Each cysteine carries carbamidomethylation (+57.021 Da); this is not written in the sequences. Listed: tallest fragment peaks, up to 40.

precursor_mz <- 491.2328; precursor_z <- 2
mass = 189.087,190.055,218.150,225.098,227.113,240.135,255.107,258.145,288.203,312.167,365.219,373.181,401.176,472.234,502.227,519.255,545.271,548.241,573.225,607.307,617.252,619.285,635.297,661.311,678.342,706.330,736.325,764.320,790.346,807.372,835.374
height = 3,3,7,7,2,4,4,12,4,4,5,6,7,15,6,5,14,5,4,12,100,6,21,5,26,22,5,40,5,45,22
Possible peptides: {"TDREDFAK": "confident"}
Modified residues: none; Precursor error: -5.4 ppm; Share of listed intensity explained: 42%; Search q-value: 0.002; Species: Leishmania mexicana; Neutral mass: 980.451 Da; Stretches of unproven order: T1-R3, A7-K8
Interpreted peaks: 617.252 (b5+), 764.320 (b6+), 218.150 (y2+), 401.176 (internal DRE), 373.181 (b3+), 502.227 (b4+), 736.325 (a6+), 365.219 (y3+), 189.087 (a2+)

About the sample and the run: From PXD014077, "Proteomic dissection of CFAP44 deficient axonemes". The sample was sourced from Leishmania mexicana MHOM/GT/2001/U1103. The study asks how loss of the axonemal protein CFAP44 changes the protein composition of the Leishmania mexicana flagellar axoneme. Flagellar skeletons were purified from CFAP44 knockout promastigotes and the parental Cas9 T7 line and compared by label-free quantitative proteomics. Sample details: strain: MHOM/GT/2001/U1103 Cas9 T7; material: flagellar skeletons (axonemes) of promastigotes; genotype: parental (Cas9 T7); extract: detergent- and salt-insoluble flagellar skeleton fraction. Digest: trypsin. Fragmentation: HCD; instrument: Q Exactive.